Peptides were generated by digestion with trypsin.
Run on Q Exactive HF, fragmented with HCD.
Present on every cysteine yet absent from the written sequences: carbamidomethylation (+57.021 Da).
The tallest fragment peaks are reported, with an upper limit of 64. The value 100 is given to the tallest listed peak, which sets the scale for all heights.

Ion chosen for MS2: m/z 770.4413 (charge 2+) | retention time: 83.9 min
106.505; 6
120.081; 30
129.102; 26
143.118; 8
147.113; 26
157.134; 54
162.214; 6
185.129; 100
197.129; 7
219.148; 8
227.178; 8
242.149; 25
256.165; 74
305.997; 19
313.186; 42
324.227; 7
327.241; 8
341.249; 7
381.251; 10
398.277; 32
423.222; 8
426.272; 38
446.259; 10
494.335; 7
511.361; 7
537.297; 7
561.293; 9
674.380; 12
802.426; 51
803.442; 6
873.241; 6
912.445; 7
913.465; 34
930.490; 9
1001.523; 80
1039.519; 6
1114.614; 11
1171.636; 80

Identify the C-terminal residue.
Lysine [K].

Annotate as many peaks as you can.
- b2, 185.13
- y10, 1001.52
- y12, 1171.64
- b3, 256.17
- a2, 157.13
- y8, 802.43
- int. IAQ, 313.19
- b5, 426.27
- y9-NH3, 913.47
- a5, 398.28
- y1-H2O, 129.10
- y1, 147.11
- int. ALG, 242.15
- y6, 674.38
- y11, 1114.61
- y4, 446.26
- y9, 930.49
- y5, 561.29

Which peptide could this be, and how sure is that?
ALALGIAQGALDEAVK
Est. probability: 99%

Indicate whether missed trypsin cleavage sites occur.
It has none.

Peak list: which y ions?
y1, y4, y5, y6, y8, y9, y10, y11 and y12.

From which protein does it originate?
Acyl-CoA dehydrogenase, short-chain specific (acdB, Q188I5), residues 246 to 261.